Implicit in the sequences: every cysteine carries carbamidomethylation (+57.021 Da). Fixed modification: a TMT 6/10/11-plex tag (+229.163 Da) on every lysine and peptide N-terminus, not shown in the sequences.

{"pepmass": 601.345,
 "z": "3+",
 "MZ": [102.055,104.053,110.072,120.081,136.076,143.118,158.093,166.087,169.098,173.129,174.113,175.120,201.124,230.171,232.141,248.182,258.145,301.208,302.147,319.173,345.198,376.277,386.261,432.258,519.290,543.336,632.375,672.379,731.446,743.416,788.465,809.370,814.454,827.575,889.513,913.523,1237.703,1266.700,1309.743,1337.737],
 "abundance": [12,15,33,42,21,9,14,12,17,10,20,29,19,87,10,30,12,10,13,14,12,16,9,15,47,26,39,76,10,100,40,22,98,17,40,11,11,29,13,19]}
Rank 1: ALEEAAVTGVLSLSGR - 0.99
Elemental formula: C75[13C]4H137N20[15N]O26
Share of listed intensity explained: 68%
Cleavages seen: 14 of 15
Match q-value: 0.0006
Source protein: DISP complex protein LRCH3 (LRCH3, Q96II8)
Residues the ladder does not order: L2-E3
Peak assignments: 175.12: y1 | 232.14: y2 | 319.17: y3 | 432.26: y4 | 519.29: y5 | 632.38: y6 | 731.45: y7 | 788.47: y8 | 889.51: y9 | 301.21: b1 | 543.34: b3 | 672.38: b4 | 743.42: b5 | 814.45: b6 | 913.52: b7 | 158.09: y1-NH3 | 302.15: y3-NH3 | 173.13: int. VT-CO | 201.12: int. VT | 258.15: int. VTG | 102.06: Imm-E | 230.17: whole tag

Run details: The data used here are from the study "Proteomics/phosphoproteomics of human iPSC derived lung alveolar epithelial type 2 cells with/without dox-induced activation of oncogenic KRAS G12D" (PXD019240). Species sampled: Homo sapiens. Sample details: strain: iPSC line with NKX2-1 GFP and SFTPC tdTomato reporters; material: iPSC-derived alveolar epithelial type 2 cells; genotype: doxycycline-inducible KRAS G12D in AAVS1; extract: whole proteome; tmt mix: doxycycline vs vehicle. Digest: trypsin. MS/MS acquired on Q Exactive HF-X. Charge deconvolution was applied to those fragments whose charge was readable.